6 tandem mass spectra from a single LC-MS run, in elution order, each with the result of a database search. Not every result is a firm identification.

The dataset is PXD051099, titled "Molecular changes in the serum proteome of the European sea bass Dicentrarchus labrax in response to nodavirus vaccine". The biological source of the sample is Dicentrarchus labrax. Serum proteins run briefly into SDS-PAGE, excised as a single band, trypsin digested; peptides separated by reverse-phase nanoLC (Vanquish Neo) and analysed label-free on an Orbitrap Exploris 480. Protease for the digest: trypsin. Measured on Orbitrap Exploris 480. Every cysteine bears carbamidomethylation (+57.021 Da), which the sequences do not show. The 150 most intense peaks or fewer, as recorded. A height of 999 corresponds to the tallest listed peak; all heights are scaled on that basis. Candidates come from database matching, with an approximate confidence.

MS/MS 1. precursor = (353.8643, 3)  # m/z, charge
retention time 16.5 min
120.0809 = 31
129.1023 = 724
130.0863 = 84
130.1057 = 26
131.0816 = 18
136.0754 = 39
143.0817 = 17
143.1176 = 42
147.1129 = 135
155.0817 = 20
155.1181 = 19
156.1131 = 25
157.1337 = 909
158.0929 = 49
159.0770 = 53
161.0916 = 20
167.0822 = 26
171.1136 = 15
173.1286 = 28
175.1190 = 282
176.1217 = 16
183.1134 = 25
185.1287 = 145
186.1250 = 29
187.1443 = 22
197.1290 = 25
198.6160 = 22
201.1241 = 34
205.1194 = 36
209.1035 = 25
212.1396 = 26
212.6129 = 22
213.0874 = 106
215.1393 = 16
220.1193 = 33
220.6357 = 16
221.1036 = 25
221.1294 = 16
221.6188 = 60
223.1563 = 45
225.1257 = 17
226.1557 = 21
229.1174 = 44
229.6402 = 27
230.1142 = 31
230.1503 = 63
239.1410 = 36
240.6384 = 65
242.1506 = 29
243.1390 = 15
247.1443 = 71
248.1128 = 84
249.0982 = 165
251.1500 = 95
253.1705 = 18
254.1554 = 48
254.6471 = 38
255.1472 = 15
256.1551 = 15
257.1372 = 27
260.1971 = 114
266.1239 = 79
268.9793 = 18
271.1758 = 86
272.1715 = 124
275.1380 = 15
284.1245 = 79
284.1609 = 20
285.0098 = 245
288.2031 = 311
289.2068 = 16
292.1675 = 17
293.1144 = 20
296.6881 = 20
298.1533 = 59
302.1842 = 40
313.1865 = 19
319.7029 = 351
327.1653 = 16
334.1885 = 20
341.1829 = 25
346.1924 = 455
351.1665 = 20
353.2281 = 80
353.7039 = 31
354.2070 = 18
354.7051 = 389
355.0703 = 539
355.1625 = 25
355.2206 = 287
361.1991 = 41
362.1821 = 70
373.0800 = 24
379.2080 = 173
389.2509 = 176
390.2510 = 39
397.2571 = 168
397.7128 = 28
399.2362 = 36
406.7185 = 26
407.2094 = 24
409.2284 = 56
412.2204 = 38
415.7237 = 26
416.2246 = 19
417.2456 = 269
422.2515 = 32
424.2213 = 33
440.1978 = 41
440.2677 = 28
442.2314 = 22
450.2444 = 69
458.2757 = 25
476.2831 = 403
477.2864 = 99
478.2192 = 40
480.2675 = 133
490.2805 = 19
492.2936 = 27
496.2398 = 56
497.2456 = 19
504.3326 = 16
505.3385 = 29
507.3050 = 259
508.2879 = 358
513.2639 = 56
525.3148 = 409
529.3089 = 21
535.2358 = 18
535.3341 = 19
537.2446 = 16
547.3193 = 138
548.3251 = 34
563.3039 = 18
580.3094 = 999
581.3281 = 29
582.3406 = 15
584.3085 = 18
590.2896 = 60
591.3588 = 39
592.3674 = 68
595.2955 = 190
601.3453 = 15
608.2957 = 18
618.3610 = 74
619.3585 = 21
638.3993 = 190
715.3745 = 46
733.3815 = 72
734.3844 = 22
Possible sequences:
1) TKPN(deam)AASTLR	confident, 98%
Molecular formula: C44H78N14O16; Share of listed intensity explained: 19%; Measured neutral mass: 1058.571 Da
Peak identities: 476.28: y4, 288.20: y2, 175.12: y1, 389.25: y3, 547.32: y5, 477.29: y4 isotope, 271.18: y2-NH3, 618.36: y6, 733.38: y7, 230.15: b2, 221.62: b4^2, 513.26: b5, 496.24: b5-NH3, 158.09: y1-NH3, 715.37: y7-H2O, 390.25: y3 isotope, 548.33: y5 isotope, 424.22: b4-H2O, 186.13: y3-H2O^2, 229.64: y4-H2O^2, 257.14: b5^2, 415.72: y8^2, 406.72: y8-H2O^2, 212.14: b2-H2O, 458.28: y4-H2O, 407.21: y8-NH3^2, 734.38: y7 isotope, 212.61: b4-H2O^2, 442.23: b4, 619.36: y6 isotope, 529.31: y5-H2O, 497.25: b5-NH3 isotope, 416.22: y8^2 isotope, 584.31: b6, 327.17: b7-H2O^2, 176.12: y1 isotope, 289.21: y2 isotope

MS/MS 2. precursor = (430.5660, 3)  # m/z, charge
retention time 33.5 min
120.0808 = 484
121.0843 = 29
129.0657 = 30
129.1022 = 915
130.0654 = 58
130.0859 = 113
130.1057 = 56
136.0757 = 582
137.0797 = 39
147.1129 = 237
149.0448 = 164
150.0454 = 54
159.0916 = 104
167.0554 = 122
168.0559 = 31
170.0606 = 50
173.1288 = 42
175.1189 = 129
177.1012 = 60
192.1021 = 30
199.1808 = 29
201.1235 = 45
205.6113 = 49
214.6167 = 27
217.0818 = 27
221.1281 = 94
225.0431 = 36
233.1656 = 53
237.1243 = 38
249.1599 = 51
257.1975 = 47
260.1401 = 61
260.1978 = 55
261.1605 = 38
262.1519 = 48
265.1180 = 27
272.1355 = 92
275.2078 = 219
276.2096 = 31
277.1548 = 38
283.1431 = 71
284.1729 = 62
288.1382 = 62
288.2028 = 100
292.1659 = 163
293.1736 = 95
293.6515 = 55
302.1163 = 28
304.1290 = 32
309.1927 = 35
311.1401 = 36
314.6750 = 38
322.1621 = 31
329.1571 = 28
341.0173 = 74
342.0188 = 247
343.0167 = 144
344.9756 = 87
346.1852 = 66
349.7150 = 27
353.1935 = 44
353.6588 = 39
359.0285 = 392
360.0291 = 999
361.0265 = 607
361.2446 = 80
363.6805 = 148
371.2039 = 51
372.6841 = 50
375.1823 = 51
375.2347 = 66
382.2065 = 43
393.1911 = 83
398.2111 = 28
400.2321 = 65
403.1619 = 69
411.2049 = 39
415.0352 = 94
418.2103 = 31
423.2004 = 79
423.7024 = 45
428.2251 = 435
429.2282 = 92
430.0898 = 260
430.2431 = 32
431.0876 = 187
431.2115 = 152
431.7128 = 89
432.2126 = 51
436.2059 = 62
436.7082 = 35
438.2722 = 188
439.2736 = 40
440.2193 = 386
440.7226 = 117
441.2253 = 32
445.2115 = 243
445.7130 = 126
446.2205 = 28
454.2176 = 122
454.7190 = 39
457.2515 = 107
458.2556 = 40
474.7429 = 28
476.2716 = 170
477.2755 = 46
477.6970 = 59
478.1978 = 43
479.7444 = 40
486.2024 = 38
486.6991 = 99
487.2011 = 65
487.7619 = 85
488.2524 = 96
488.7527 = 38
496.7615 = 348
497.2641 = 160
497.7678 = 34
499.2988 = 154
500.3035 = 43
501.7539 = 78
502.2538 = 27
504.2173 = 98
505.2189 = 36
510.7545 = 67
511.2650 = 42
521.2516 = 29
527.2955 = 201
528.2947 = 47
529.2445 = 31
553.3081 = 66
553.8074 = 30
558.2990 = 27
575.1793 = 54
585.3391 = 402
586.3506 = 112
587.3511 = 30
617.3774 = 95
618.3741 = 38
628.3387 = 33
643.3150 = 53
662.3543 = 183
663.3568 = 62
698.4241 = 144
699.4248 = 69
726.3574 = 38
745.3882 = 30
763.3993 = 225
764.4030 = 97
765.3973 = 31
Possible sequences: unknown
Measured neutral mass: 1288.676 Da

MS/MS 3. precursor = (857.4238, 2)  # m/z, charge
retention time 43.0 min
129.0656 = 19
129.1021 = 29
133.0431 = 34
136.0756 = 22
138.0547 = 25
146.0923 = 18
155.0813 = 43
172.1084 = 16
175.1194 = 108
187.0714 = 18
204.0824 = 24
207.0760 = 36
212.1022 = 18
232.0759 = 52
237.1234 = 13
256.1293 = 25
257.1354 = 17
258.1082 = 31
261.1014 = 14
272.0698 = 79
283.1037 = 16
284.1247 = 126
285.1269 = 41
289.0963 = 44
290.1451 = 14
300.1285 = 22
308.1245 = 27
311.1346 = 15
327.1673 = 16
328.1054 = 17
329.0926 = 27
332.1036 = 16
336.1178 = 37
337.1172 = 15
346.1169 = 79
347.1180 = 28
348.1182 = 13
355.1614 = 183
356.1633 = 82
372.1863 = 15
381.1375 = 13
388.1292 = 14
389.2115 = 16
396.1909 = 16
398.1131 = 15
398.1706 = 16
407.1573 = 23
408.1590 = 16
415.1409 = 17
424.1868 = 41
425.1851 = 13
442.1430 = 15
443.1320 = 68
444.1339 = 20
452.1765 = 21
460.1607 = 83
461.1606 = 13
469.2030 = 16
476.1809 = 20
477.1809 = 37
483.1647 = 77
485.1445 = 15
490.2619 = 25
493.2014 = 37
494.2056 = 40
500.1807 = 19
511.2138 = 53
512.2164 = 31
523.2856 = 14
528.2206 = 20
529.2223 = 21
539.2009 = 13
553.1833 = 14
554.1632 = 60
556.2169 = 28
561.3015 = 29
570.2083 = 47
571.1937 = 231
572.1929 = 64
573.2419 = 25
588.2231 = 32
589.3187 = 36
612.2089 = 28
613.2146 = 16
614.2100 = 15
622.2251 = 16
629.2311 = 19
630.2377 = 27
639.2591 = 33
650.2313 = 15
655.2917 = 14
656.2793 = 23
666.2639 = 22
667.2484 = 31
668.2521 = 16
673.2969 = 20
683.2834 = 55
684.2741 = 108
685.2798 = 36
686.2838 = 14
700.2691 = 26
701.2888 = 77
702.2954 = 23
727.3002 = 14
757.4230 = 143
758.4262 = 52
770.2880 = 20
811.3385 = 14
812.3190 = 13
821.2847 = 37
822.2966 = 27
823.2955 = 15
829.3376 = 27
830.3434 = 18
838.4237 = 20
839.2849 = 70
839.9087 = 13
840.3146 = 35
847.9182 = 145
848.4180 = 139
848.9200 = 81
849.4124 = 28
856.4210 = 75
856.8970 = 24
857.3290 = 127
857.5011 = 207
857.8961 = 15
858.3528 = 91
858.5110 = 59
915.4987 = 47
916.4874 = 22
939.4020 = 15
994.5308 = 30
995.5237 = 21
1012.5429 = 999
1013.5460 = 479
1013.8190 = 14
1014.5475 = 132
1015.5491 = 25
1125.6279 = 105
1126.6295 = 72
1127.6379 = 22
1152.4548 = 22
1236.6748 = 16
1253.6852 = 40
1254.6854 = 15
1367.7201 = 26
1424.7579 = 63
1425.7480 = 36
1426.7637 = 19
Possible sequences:
1) QCGNQLPGTPVATVDR as its M+1 isotope	confident, 99%
Molecular formula: C70H117N23O25S; Share of listed intensity explained: 56%; Measured neutral mass: 1712.833 Da (M+1 peak)
Peak identities: 1012.54: y10, 1013.55: y10 isotope, 571.19: b5-NH3, 847.92: precursor-H2O^2, 757.42: y7, 848.42: precursor-H2O^2 isotope, 1014.55: y10 2nd isotope, 175.12: y1, 684.27: b6-NH3, 1125.63: y11, 460.16: b4, 848.92: precursor-H2O^2 2nd isotope, 272.07: b2-NH3, 346.12: b3, 1126.63: y11 isotope, 443.13: b4-NH3, 572.19: b5-NH3 isotope, 1424.76: y14, 683.28: b6-H2O, 758.43: y7 isotope, 915.50: y9, 570.21: b5-H2O, 289.10: b2, 155.08: int PG, 1253.69: y12, 685.28: b6-NH3 isotope, 133.04: Imm-C(cam), 588.22: b5, 994.53: y10-H2O, 561.30: y5, 347.12: b3 isotope, 329.09: b3-NH3, 1367.72: y13, 256.13: int PGT, 490.26: y4, 1015.55: y10 3rd isotope, 300.13: int GNQ, 1127.64: y11 2nd isotope, 444.13: b4-NH3 isotope, 328.11: b3-H2O, 1236.67: y12-NH3, 389.21: y3, 332.10: int CGN, 442.14: b4-H2O, 1254.69: y12 isotope, 939.40: b9-NH3, 372.19: y3-NH3, 686.28: b6-NH3 2nd isotope, 290.15: y2, 523.29: int PGTPVA, 261.10: a2, 348.12: b3 2nd isotope, 461.16: b4 isotope

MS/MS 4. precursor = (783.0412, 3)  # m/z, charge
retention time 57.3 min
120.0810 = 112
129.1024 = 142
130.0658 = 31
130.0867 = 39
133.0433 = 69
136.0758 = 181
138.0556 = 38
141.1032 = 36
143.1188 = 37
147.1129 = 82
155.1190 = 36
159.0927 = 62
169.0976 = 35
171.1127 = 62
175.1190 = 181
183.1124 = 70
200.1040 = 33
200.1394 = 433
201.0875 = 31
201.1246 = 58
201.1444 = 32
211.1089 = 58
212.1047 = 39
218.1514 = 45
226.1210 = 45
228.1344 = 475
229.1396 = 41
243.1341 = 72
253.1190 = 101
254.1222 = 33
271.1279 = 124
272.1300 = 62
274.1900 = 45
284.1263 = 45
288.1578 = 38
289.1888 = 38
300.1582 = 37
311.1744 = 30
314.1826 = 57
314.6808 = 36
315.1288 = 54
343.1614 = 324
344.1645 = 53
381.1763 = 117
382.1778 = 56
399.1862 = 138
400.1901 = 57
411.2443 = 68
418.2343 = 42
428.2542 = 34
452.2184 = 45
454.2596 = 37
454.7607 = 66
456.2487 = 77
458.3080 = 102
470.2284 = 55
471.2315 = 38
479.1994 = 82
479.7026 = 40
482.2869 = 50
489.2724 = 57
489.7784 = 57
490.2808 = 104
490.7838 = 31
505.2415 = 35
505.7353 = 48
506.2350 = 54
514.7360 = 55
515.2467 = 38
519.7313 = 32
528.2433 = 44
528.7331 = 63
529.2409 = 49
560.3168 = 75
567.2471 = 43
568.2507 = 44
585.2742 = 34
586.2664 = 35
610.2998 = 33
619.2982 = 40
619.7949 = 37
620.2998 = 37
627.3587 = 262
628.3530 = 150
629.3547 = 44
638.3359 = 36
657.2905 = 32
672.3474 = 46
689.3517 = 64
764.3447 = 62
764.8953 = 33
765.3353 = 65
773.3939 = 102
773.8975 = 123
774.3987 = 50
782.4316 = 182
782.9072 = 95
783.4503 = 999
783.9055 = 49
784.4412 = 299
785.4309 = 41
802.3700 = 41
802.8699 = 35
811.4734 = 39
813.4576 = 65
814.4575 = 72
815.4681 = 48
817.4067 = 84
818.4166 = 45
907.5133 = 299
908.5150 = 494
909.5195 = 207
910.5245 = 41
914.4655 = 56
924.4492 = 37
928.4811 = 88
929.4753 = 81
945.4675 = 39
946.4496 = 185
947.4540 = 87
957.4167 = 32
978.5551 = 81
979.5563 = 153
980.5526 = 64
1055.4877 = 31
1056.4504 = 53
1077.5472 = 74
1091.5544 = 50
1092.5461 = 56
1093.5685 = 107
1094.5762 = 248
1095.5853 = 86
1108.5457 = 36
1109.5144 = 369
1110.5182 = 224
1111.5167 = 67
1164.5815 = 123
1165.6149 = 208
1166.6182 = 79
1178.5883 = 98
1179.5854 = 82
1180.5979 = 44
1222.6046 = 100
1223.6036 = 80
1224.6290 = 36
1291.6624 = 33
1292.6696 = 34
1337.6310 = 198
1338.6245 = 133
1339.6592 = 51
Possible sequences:
1) EYHQ(deam)GHFGVISYDSVPQINR	likely, 80%
Measured neutral mass: 2346.102 Da
Peak identities: 627.36: y5, 136.08: Imm-Y, 175.12: y1, 120.08: Imm-F, 1178.59: y10, 928.48: y8, 1179.59: y10 isotope, 479.20: b8^2, 813.46: y7, 528.73: b9^2, 314.18: y5^2, 1056.45: b9, 1091.55: y9, 1180.60: y10 2nd isotope, 479.70: b8^2 isotope, 314.68: y5^2 isotope, 585.27: b10^2, 1292.67: y11 isotope, 1291.66: y11, 519.73: b9-H2O^2

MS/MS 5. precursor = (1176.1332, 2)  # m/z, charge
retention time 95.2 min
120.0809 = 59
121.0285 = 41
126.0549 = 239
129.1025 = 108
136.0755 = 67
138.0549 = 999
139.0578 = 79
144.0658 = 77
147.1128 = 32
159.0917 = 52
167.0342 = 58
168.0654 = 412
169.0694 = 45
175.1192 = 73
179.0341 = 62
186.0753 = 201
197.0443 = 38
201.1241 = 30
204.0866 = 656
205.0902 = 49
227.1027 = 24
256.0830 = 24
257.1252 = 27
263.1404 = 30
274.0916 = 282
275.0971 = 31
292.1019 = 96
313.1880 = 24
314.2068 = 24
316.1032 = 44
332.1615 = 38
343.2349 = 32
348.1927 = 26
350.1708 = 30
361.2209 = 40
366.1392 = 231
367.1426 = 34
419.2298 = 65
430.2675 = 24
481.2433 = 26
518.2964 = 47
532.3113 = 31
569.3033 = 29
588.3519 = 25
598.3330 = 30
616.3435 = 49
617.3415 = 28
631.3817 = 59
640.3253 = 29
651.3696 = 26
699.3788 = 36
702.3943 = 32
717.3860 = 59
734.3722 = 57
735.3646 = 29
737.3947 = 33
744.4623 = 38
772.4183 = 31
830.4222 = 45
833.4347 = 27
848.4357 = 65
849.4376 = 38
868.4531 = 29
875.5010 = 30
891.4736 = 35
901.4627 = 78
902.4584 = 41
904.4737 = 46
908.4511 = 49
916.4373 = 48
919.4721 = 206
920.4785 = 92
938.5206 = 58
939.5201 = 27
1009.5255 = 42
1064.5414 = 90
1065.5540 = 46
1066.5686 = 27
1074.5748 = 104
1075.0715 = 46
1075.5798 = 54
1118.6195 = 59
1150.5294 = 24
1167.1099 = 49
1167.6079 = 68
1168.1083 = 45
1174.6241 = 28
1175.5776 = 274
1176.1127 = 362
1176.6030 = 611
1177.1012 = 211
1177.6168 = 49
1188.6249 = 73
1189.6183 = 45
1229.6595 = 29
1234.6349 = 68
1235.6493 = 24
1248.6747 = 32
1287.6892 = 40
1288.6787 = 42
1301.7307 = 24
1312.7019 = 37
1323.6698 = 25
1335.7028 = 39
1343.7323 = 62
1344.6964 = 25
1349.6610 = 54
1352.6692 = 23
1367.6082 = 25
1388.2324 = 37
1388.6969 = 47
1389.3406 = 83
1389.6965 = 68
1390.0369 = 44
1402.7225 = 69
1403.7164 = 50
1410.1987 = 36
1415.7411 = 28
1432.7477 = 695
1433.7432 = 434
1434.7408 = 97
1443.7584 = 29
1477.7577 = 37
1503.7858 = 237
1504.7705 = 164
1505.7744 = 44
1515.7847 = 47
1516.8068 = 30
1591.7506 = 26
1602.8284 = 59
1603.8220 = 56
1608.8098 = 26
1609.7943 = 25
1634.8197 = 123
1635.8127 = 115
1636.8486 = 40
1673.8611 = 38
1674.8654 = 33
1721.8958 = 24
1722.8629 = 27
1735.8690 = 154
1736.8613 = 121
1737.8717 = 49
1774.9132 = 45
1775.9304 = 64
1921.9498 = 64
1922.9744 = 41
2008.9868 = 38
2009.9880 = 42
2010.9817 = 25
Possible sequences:
1) VYSLLTASLDVNGLAVNSDATVK as its M+1 isotope	probable, 90%
Molecular formula: C103H172N26O36; Share of listed intensity explained: 11%; Measured neutral mass: 2350.252 Da (M+1 peak)
Peak identities: 129.10: y1-H2O, 1074.57: y11, 1188.62: y12, 1402.72: y14, 1167.61: precursor-NH3^2 isotope, 136.08: Imm-Y, 1775.93: y18 isotope, 1602.83: y16, 734.37: y7, 1603.82: y16 isotope, 1075.58: y11 isotope, 1403.72: y14 isotope, 1167.11: precursor-NH3^2, 1515.78: y15, 904.47: y9, 1774.91: y18, 1189.62: y12 isotope, 1168.11: precursor-NH3^2 2nd isotope, 1287.69: y13, 332.16: b3-H2O, 1673.86: y17, 1674.87: y17 isotope, 147.11: y1, 350.17: b3, 263.14: b2, 833.43: y8

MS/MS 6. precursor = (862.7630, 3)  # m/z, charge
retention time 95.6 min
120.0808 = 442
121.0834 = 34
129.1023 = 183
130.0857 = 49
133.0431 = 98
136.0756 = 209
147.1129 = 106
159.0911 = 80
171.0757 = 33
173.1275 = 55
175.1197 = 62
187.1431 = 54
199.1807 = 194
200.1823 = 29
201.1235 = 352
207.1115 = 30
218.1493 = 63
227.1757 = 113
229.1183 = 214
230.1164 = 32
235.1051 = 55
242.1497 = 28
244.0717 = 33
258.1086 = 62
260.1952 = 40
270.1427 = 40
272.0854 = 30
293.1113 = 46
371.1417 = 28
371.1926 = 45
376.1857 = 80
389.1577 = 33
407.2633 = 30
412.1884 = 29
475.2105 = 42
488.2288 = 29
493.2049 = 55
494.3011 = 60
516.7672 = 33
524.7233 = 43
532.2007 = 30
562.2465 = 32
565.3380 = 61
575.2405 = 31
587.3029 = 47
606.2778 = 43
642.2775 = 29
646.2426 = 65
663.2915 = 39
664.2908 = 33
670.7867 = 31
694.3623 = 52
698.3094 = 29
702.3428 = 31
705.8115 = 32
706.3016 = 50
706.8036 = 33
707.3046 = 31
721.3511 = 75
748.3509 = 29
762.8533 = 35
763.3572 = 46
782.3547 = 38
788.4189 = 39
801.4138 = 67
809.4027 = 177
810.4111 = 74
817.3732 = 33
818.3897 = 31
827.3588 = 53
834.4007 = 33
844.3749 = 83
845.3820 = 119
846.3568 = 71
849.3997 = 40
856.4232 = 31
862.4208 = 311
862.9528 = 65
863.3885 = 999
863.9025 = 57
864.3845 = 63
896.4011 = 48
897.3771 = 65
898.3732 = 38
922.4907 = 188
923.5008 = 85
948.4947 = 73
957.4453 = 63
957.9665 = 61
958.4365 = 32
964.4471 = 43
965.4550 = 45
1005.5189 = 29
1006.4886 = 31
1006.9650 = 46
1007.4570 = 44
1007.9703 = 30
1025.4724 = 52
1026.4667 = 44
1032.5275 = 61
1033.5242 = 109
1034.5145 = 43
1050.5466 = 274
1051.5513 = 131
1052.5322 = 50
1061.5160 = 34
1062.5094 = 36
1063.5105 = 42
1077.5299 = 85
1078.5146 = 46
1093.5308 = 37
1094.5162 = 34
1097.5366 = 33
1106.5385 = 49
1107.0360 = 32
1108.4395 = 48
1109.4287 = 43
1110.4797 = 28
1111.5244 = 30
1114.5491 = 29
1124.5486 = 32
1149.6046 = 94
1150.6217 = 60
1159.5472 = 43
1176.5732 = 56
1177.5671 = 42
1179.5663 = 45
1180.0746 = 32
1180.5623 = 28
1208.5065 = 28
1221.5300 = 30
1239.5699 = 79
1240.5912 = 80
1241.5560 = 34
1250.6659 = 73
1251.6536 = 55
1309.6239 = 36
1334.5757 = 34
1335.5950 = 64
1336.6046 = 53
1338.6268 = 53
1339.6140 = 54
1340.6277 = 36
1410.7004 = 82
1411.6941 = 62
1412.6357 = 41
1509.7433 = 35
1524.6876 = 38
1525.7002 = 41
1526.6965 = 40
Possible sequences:
1) DLFSN(deam)NKGSLVCTVQIDEASFIK	possible, 40%
2) DLFSNN(deam)KGSLVCTVQIDEASFIK	unlikely, 35%
Positional isomers that this scan does not fully resolve.
Measured neutral mass: 2585.267 Da
Peak identities, taking the likeliest candidate: 120.08: Imm-F, 201.12: a2, 1050.55: y9, 229.12: b2, 922.49: y8, 129.10: y1-H2O, 809.40: y7, 1051.55: y9 isotope, 1033.52: y9-NH3, 147.11: y1, 133.04: Imm-C(cam), 1149.60: y10, 1077.53: b10, 923.50: y8 isotope, 1410.70: y12, 376.19: b3, 810.41: y7 isotope, 1250.67: y11, 1411.69: y12 isotope, 565.34: y5, 1032.53: y9-H2O, 494.30: y4, 1176.57: b11, 130.09: y1-NH3, 965.46: b9 isotope, 1179.57: y21^2, 964.45: b9, 1159.55: b11-NH3, 1177.57: b11 isotope, 260.20: y2, 1509.74: y13, 121.08: Imm-F isotope, 516.77: y9-H2O^2, 1097.54: y20-NH3^2, 1180.07: y21^2 isotope, 407.26: y3